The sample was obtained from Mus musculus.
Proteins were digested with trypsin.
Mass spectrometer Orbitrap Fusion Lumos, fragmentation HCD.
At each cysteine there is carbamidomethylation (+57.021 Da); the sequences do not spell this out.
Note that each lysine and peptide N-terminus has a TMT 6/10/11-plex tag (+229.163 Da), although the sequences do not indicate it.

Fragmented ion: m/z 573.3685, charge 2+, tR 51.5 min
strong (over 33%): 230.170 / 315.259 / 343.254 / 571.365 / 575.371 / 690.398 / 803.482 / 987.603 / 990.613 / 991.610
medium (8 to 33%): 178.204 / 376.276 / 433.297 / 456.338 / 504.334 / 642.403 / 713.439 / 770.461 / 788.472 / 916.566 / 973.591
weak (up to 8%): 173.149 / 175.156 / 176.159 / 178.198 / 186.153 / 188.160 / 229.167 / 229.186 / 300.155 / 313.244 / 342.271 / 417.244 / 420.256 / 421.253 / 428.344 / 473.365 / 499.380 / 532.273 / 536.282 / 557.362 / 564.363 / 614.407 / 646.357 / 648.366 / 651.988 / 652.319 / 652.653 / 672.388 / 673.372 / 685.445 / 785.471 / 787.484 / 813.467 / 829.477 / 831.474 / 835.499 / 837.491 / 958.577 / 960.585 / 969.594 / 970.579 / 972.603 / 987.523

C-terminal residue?
K, lysine.

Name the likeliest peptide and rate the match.
ILDAAGK
Confidence: confident, 99%

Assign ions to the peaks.
tag ion	230.170
int(LDA)	300.155
a1	315.259
b1	343.254
y1	376.276
a2	428.344
y2	433.297
b2	456.338
y3	504.334
y4-H2O	557.362
p-H2O++	564.363
b3	571.365
y4	575.371
a4	614.407
b4	642.403
y5-H2O	672.388
y5-NH3	673.372
a5	685.445
y5	690.398
b5	713.439
b6	770.461
y6-H2O	785.471
y6	803.482